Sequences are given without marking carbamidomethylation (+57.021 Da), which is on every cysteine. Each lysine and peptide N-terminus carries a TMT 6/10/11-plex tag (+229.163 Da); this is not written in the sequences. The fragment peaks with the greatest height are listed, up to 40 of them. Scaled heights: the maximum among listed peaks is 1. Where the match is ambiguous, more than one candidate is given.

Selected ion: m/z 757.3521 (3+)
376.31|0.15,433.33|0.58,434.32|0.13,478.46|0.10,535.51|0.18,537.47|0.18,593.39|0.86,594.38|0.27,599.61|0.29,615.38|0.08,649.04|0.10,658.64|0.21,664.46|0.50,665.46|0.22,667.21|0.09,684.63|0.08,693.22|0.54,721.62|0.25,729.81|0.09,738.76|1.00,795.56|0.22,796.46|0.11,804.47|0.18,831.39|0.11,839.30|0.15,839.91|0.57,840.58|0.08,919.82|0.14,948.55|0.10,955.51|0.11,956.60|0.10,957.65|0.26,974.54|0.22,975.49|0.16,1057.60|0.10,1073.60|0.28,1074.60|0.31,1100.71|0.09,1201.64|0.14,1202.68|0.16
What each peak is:
| m/z | ion |
|---|---|
| 376.31 | y1 +K |
| 433.33 | y2 +G |
| 593.39 | y3 +C |
| 664.46 | y4 +A |
| 795.56 | y5 +M |
| 955.51 | y6 +C |
| 478.46 | y6^2+ |
| 535.51 | y7^2+ +N |
| 599.61 | y8^2+ +Q |
| 649.04 | y9^2+ +V |
| 974.54 | b6 |
| 1073.60 | b7 +V |
| 537.47 | b7^2+ |
| 1201.64 | b8 +Q |
| 658.64 | b9^2+ +N |
| 738.76 | b10^2+ +C |
| 839.30 | b12^2+ +MA |
| 434.32 | y2 isotope |
| 594.38 | y3 isotope |
| 665.46 | y4 isotope |
| 796.46 | y5 isotope |
| 975.49 | b6 isotope |
Possible peptides:
- WAEDNEVQNCMACGK	0.99
Mods: only the fixed ones | Chemical formula: C88[13C]8H150N24[15N]2O31S3 | Theoretical neutral mass: 2269.0332 Da | Mass error: +0.6 ppm | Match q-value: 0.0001 | From protein: Early endosome antigen 1 (EEA1, Q15075) | Neutral mass: 2269.034 Da | Stretches of unproven order: W1-E6

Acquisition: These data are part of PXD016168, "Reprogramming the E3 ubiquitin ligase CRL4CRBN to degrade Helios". Source species: Homo sapiens. The sample: run type: fraction series; strain: Jurkat; material: cells; health: T-cell acute lymphoblastic leukemia cell line; time: 4 hours; tmt channels: vehicle (DMSO) x3, ALV1 1 µM, ALV2 1 µM; fraction: 17. Digestion of the proteins employed trypsin. Instrument and fragmentation method: Orbitrap Fusion Lumos, CID. Fragment m/z values are accurate only to about 0.5.